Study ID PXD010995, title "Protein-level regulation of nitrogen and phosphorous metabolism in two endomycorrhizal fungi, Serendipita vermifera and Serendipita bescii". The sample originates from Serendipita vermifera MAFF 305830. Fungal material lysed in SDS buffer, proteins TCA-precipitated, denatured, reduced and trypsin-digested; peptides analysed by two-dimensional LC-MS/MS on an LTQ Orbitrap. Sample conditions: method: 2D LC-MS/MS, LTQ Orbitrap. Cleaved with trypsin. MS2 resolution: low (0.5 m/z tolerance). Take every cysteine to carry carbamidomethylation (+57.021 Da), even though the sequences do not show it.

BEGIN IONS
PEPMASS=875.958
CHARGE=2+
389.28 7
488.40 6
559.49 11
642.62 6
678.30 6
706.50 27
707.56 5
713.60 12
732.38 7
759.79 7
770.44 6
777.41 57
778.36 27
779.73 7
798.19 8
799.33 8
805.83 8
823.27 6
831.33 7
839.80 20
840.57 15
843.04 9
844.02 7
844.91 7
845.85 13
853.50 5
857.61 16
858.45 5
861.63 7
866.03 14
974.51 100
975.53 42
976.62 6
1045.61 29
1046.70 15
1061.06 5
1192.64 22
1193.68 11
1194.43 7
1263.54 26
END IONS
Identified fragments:
974.51 → y9
1045.61 → y10
1192.64 → y11
1263.54 → y12
389.28 → b4
488.40 → b5
559.49 → b6
706.50 → b7
777.41 → b8
678.30 → a7
707.56 → b7 isotope
778.36 → b8 isotope
975.53 → y9 isotope
1046.70 → y10 isotope
1193.68 → y11 isotope
Best match: AGM(ox)IVAFAPSNVTTEVK [fairly confident, 90%]
PTMs: oxidation on M3
Theoretical neutral mass: 1749.8971 Da
Share of listed intensity explained: 64%
Species: Serendipita vermifera